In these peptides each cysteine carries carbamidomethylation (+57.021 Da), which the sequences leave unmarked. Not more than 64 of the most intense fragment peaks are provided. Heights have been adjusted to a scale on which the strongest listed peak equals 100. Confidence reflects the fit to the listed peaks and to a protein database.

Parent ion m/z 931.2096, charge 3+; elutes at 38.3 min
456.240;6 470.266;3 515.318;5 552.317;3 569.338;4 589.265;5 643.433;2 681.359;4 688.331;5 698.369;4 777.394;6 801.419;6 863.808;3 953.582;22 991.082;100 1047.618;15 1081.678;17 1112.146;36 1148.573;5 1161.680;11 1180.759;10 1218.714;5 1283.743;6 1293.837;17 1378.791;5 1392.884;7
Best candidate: ILENVELPSAFADVIVKPVNKPVTAK, probability 0.90
Modified residues: none | Elemental formula: C129H215N31O37 | Error: +6.2 ppm | Bonds covered: 11 of 25 | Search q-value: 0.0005 | Precursor neutral mass: 2790.607 Da | Order taken from the database: I1-E3, P8-D13, P18-K21, P22-K26
Peak identities: b4 = 470.266 | y5 = 515.318 | b5 = 569.338 | internal PSAFAD = 589.265 | b6-NH3 = 681.359 | b6 = 698.369 | y9 = 953.582 | y19²⁺ = 991.082 | y20²⁺ = 1047.618 | y10 = 1081.678 | y21²⁺ = 1112.146 | y22²⁺ = 1161.680 | y11 = 1180.759 | y23²⁺ = 1218.714 | y12 = 1293.837 | y13 = 1392.884

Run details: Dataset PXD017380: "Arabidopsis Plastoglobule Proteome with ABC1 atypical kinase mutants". Species: Arabidopsis thaliana. Recorded for this sample: strain: Col-0; time: 2.5 weeks growth; medium: soil, 16 hour photoperiod. Protease used: trypsin. Measured on Q Exactive.